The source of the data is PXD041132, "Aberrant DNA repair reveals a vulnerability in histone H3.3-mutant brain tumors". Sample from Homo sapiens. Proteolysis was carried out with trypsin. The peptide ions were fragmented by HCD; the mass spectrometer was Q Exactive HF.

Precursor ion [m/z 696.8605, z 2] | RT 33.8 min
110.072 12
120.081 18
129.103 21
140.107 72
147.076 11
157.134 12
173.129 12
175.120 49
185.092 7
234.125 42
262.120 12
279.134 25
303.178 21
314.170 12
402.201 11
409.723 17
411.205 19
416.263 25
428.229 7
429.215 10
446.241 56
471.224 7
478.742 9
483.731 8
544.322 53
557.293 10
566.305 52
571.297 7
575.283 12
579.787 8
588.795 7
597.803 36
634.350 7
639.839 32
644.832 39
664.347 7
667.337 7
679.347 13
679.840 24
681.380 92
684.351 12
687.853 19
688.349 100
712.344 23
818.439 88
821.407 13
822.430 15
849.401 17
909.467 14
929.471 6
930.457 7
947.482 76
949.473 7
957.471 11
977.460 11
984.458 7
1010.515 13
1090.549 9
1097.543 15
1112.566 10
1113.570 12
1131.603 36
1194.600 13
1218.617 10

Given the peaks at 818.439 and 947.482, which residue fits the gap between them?
The two peaks differ by 129.043; this matches glutamate (E), residue mass 129.043.

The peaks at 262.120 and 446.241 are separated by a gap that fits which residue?
The observed gap, 184.121, agrees with the residue mass of lysine (K) with propionylation, 184.121.

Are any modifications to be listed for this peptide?
Yes, the peptide carries propionylation on K3.

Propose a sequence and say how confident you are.
1. NFK(+56.03)EHHQLQR - 90%

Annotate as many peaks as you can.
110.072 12 H immonium
120.081 18 F immonium
129.103 21 none
140.107 72 none
147.076 11 none
157.134 12 none
173.129 12 none
175.120 49 y_1
185.092 7 none
234.125 42 a_2
262.120 12 b_2
279.134 25 none
303.178 21 y_2
314.170 12 internal K(+56.03)E
402.201 11 none
409.723 17 y_6²⁺
411.205 19 none
416.263 25 y_3
428.229 7 b_3-H2O
429.215 10 b_3-NH3
446.241 56 b_3
471.224 7 none
478.742 9 none
483.731 8 none
544.322 53 y_4
557.293 10 none
566.305 52 y_8²⁺
571.297 7 none
575.283 12 b_4
579.787 8 none
588.795 7 none
597.803 36 none
634.350 7 none
639.839 32 y_9²⁺
644.832 39 none
664.347 7 y_5-NH3
667.337 7 none
679.347 13 none
679.840 24 none
681.380 92 y_5
684.351 12 a_5
687.853 19 p-H2O²⁺
688.349 100 p-NH3²⁺
712.344 23 b_5
818.439 88 y_6
821.407 13 a_6
822.430 15 none
849.401 17 b_6
909.467 14 none
929.471 6 y_7-H2O
930.457 7 y_7-NH3
947.482 76 y_7
949.473 7 none
957.471 11 none
977.460 11 b_7
984.458 7 none
1010.515 13 none
1090.549 9 b_8
1097.543 15 none
1112.566 10 none
1113.570 12 none
1131.603 36 y_8
1194.600 13 none
1218.617 10 none

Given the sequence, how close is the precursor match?
The mass error is +0.4 ppm, as the calculated m/z is 696.8602.

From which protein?
Dehydrogenase/reductase SDR family member 2, mitochondrial (DHRS2, Q13268), residues 235 to 244.